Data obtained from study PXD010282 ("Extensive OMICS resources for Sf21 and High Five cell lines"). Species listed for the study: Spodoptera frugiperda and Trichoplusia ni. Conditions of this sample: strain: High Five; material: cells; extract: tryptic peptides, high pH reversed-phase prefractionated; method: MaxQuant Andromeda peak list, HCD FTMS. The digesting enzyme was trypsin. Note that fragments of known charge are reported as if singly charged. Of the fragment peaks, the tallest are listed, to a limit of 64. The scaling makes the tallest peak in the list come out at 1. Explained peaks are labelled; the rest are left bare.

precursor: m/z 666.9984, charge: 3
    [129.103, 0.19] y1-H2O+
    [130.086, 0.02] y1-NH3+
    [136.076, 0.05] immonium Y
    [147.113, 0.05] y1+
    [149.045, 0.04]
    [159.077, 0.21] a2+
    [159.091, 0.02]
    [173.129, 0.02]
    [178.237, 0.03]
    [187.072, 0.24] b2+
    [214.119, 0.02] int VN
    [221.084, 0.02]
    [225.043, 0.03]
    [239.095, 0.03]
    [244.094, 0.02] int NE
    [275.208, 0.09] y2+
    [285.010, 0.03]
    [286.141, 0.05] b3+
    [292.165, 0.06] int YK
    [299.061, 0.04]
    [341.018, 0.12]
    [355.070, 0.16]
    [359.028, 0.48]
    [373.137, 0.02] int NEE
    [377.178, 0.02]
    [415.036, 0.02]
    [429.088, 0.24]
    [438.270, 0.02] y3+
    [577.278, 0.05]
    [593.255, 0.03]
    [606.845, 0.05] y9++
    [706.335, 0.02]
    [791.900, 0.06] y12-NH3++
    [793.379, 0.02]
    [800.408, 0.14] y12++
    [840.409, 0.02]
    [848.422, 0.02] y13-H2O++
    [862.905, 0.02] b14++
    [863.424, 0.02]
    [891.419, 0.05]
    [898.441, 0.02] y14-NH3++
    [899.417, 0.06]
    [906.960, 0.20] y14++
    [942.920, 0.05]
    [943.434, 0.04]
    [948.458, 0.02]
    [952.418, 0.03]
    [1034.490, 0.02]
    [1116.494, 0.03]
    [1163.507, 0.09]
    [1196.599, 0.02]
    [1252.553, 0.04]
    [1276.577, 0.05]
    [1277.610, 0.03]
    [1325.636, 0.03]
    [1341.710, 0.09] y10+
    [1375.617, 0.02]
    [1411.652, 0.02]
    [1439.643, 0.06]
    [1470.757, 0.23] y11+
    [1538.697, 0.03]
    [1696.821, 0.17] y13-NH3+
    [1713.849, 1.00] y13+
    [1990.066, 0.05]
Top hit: DAVNEEEFRTQELYKK (99%)
Molecular formula: C87H135N23O31
Calculated mass: 1997.9694 Da
Explained intensity: 58%
Cleavages seen: 9 of 15
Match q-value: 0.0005
Taxon: Trichoplusia ni
Measured neutral mass: 1997.973 Da